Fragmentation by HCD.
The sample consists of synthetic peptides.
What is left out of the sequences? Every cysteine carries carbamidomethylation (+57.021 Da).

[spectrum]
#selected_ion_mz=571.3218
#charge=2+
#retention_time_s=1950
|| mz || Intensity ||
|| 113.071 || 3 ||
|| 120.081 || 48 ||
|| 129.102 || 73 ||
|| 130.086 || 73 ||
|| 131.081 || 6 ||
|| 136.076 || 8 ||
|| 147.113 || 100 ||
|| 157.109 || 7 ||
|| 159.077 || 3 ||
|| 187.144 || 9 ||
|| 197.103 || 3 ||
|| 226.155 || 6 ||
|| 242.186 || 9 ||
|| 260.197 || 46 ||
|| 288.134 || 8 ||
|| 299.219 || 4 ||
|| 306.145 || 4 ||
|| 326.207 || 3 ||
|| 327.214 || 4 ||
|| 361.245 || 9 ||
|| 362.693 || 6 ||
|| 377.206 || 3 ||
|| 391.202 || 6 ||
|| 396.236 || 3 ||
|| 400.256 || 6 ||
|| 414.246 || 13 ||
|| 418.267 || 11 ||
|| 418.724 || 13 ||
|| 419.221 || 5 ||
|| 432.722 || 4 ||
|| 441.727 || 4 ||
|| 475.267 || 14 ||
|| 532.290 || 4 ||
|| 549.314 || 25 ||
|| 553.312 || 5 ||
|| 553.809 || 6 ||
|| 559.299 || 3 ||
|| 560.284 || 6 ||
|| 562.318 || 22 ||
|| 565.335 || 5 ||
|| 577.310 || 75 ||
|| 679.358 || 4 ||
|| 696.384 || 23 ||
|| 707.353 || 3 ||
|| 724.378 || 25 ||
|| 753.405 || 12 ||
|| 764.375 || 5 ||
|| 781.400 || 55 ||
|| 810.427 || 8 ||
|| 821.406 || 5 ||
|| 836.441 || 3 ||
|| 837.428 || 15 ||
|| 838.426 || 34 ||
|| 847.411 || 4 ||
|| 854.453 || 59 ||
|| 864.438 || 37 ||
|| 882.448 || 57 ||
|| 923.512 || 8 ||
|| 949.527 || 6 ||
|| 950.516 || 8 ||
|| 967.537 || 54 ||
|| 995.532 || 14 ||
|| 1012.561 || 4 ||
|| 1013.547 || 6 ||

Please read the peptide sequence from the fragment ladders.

For the precursor at m/z 571.3218 in charge state 2+, the neutral mass is 1140.629 Da.

y ladder from the C-terminus, baseline water + proton = 19.018:
y1 147.113: +128.095 = K
y2 260.197: +113.084 = L/I
y3 361.245: +101.048 = T
y4 418.267: +57.022 = G
y5 565.335: +147.068 = F
Intact peptide (MH+) less the final y ion: 576.30 = an unresolved gap

b series, N-terminal residue first, counted from a proton (1.007):
b 327.214: +326.207 = an unresolved gap
b 414.246: +87.032 = S
b 577.310: +163.064 = Y
b 724.378: +147.068 = F
b 781.400: +57.022 = G
b 882.448: +101.048 = T
b 995.532: +113.084 = L/I
From: last b ion; to: whole peptide (MH+ - H2O); difference: 128.09 = K

Sequence with mass gaps: <326.207>SYFGTLK. Leu and Ile weigh the same, so both are written L.

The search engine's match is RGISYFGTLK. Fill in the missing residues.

- RGI: calculated 326.207, observed 326.207
Calculated mass 1140.629 Da; observed 1140.629 Da.

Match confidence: 99%
Ions assigned:
imm(F)	120.081
y1-18	129.102
y1-17	130.086
int(GT-28)	131.081
imm(Y)	136.076
y1	147.113
int(GT)	159.077
b2-17	197.103
y2-18	242.186
y2	260.197
int(FGT-18)	288.134
a3	299.219
int(FGT)	306.145
b3	327.214
y3	361.245
b6(2+)	362.693
b7(2+)	391.202
b4-18	396.236
y4-18	400.256
b4	414.246
y4	418.267
b8-18(2+)	432.722
b8(2+)	441.727
a5	549.314
b5-18	559.299
b5-17	560.284
precursor-18(2+)	562.318
y5	565.335
b5	577.310
a6	696.384
b6-17	707.353
b6	724.378
a7	753.405
b7-17	764.375
b7	781.400
a8	854.453
b8-18	864.438
b8	882.448
a9	967.537
b9	995.532